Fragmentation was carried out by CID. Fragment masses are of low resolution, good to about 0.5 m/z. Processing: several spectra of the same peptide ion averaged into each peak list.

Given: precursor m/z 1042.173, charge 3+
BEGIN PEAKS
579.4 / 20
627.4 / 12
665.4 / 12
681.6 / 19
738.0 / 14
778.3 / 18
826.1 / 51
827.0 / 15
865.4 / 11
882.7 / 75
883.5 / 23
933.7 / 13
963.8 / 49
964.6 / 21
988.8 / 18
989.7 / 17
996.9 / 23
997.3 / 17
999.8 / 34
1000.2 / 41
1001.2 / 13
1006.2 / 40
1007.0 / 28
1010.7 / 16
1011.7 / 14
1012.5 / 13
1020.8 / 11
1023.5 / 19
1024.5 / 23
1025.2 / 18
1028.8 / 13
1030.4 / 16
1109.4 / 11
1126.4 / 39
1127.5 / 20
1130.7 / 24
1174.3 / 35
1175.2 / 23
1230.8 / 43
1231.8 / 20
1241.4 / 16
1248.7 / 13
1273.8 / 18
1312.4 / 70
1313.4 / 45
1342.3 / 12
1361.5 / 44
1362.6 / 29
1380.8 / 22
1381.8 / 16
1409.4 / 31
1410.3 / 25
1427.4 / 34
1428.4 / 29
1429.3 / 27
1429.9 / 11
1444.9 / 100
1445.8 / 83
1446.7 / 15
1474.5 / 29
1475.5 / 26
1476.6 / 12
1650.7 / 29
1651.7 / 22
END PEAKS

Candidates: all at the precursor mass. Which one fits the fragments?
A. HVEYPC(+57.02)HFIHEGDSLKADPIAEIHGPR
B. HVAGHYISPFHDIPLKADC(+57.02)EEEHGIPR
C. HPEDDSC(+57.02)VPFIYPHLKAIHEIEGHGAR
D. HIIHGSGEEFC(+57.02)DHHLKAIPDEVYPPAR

Answer: B
How many b and y ions does each candidate match? 8 for A, 25 for B, 4 for C and 3 for D.

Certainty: firm, 99%
Labelled peaks: 738.0 -> b13++; 778.3 -> b7; 826.1 -> y14++; 865.4 -> b8; 882.7 -> y15++; 1000.2 -> b18++; 1109.4 -> b10; 1126.4 -> y9; 1127.5 -> y9 isotope; 1130.7 -> y19++; 1174.3 -> y20++; 1230.8 -> y21++; 1241.4 -> y10; 1273.8 -> b22++; 1312.4 -> y11; 1313.4 -> y11 isotope; 1342.3 -> b23++; 1361.5 -> b12; 1362.6 -> b12 isotope; 1380.8 -> y23++; 1409.4 -> y24++; 1427.4 -> b25++; 1444.9 -> y25++; 1474.5 -> b13; 1650.7 -> y14; 1651.7 -> y14 isotope